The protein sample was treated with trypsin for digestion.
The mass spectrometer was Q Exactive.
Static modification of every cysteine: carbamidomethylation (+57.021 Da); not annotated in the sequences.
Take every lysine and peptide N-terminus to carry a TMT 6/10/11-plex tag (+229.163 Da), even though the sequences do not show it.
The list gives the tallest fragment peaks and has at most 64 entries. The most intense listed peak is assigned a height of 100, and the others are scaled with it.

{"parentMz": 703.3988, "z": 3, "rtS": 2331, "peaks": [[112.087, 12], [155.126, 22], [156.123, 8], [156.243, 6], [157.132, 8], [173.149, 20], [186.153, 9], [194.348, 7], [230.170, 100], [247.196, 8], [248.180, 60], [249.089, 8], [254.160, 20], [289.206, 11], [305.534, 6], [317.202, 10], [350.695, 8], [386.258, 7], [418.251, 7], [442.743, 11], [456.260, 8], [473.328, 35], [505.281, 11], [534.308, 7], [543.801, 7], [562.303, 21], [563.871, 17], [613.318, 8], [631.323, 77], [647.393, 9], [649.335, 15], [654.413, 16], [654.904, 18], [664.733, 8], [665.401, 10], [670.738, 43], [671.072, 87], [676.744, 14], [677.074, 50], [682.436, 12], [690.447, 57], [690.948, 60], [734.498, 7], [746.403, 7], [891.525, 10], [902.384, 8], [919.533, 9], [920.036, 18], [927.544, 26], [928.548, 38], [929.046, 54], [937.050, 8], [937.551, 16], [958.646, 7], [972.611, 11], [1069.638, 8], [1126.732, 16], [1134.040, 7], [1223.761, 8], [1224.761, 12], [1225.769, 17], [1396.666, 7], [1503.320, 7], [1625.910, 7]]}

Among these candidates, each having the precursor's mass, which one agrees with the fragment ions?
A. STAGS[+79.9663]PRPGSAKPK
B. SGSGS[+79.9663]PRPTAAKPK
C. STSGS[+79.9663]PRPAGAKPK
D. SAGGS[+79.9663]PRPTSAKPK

Option C, STSGS[+79.9663]PRPAGAKPK.

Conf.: almost certain, 99%
Assigned peaks: imm(R-NH3) 112.087 | cleaved tag 230.170 | a1 289.206 | b1 317.202 | b2 418.251 | b7-H3PO4++ 442.743 | y2 473.328 | b3 505.281 | a4 534.308 | b4 562.303 | y7++ 563.871 | b5-H3PO4 631.323 | int. PAGAK 654.413 | p-H3PO4+++ 670.738 | p-H3PO4+++ isotope 671.072 | y9++ 690.447 | y9++ isotope 690.948 | y5 958.646 | y7 1126.732